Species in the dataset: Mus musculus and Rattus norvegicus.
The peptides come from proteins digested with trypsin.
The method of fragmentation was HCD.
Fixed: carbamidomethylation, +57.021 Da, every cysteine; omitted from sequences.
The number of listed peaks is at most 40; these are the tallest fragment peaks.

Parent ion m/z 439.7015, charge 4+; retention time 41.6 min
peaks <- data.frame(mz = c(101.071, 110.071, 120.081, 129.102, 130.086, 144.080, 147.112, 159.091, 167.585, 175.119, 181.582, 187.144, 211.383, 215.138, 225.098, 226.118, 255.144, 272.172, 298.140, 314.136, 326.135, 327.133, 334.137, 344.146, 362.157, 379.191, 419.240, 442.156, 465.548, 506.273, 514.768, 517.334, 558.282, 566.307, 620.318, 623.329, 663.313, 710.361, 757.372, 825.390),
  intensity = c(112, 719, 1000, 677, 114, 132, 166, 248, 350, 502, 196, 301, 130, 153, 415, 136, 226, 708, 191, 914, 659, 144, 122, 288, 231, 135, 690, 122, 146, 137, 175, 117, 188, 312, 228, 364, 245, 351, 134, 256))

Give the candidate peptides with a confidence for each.
#1 HSHPNDDKDSGFFPR - very strong, 99%

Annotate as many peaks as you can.
110.071: immonium H
120.081: immonium F
175.119: y1
181.582: b3 2+
225.098: b2
255.144: y2-NH3
272.172: y2
327.133: int. PND
344.146: b3-H2O
362.157: b3
419.240: y3
442.156: int. PNDD
465.548: y12 3+
566.307: y4
623.329: y5
710.361: y6
825.390: y7

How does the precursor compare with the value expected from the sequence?
The deviation from the calculated m/z of 439.7013 is +0.5 ppm.

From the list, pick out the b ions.
b2 and b3.

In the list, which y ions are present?
y1, y2, y3, y4, y5, y6, y7 and y12.

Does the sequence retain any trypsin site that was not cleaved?
1 missed: after K8.